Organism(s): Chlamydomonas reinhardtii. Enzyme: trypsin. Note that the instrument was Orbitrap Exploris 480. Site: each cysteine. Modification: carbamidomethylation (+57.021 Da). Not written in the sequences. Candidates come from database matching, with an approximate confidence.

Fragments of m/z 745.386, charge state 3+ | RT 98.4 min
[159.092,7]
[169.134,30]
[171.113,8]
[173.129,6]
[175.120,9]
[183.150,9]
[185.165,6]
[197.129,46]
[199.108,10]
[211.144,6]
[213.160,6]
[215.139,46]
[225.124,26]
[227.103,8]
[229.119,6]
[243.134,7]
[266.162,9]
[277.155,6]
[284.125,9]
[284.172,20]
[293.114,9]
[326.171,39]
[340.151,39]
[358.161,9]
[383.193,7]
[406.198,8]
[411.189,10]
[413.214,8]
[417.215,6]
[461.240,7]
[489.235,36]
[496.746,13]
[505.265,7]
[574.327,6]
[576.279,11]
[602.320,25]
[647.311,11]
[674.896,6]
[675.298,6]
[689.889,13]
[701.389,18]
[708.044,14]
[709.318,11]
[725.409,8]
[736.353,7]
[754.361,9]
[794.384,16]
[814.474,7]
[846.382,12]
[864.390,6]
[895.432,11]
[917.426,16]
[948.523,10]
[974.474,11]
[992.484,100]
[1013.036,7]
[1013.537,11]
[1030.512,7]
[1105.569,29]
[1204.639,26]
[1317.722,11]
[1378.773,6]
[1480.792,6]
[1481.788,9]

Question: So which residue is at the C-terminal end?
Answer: Lysine (K)

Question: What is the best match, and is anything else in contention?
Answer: ELDAPVEYIVLPTFAYEHK
ID confidence: secure

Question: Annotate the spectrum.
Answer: y2 at 284.172, y3 at 413.214, y4 at 576.279, y5 at 647.311, y6 at 794.384, y7 at 895.432, y8 at 992.484, y8²⁺ at 496.746, y9 at 1105.569, y10 at 1204.639, y11 at 1317.722, y12 at 1480.792, b2 at 243.134, b3 at 358.161, b7 at 754.361, b8 at 917.426, b9 at 1030.512, y2-H2O at 266.162, y8-H2O at 974.474, b2-H2O at 225.124, b3-H2O at 340.151, b4-H2O at 411.189, b7-H2O at 736.353, a2 at 215.139, internal-PV-CO at 169.134, internal-PT-CO at 171.113, internal-LP-CO at 183.150, internal-IV-CO at 185.165, internal-PV at 197.129, internal-PT at 199.108, internal-LP at 211.144, internal-IV at 213.160, internal-LD at 229.119, internal-YI at 277.155, internal-DAP at 284.125, internal-EY at 293.114, internal-PVE at 326.171, internal-DAPV at 383.193, internal-EYI at 406.198, internal-PTFA at 417.215, internal-PVEY at 489.235, internal-VEYI at 505.265, internal-PVEYI at 602.320, internal-PVEYIV at 701.389, internal-PTFAYE at 709.318, y12 iso1 at 1481.788